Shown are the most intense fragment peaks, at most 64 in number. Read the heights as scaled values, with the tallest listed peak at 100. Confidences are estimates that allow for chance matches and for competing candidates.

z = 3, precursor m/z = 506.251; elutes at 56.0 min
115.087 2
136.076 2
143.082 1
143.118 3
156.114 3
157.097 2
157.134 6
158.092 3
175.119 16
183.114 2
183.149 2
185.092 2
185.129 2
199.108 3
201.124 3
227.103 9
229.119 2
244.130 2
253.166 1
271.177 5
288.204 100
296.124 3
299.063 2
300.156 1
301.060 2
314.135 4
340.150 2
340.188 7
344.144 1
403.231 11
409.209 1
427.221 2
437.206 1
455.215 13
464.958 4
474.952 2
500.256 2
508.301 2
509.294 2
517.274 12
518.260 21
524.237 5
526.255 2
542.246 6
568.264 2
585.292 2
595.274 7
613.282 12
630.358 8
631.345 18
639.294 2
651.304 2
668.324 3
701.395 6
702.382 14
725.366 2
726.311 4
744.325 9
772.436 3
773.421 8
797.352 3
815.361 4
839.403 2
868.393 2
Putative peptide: SPELDAMAALN(deam)DIR (probable, 95%)
Monoisotopic mass: 1515.7239 Da
Bond coverage: 12 of 13
Protein: N-chimaerin (CHN1, P15882)
Protein positions: 429-442
Species: Homo sapiens
Order taken from the database: S1-P2
Peak assignments: 115.09 -> internal AA-CO | 143.08 -> internal AA | 157.10 -> a2 | 157.13 -> internal AL-CO | 158.09 -> y1-NH3 | 175.12 -> y1 | 185.09 -> b2 | 185.13 -> internal AL | 199.11 -> internal PE-CO | 201.12 -> internal LD-CO | 227.10 -> internal PE | 229.12 -> internal LD | 271.18 -> y2-NH3 | 288.20 -> y2 | 296.12 -> b3-H2O | 300.16 -> internal LDA | 314.14 -> b3 | 340.19 -> internal PEL | 344.14 -> internal LN(deam)D | 403.23 -> y3 | 409.21 -> b4-H2O | 427.22 -> b4 | 455.22 -> internal PELD | 518.26 -> y4 | 524.24 -> b5-H2O | 526.26 -> internal PELDA | 542.25 -> b5 | 585.29 -> a6 | 595.27 -> b6-H2O | 613.28 -> b6 | 631.35 -> y5 | 702.38 -> y6 | 726.31 -> b7-H2O | 744.33 -> b7 | 773.42 -> y7 | 797.35 -> b8-H2O | 815.36 -> b8 | 868.39 -> b9-H2O

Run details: Species: Homo sapiens. enzyme=trypsin. Which fragmentation method? HCD.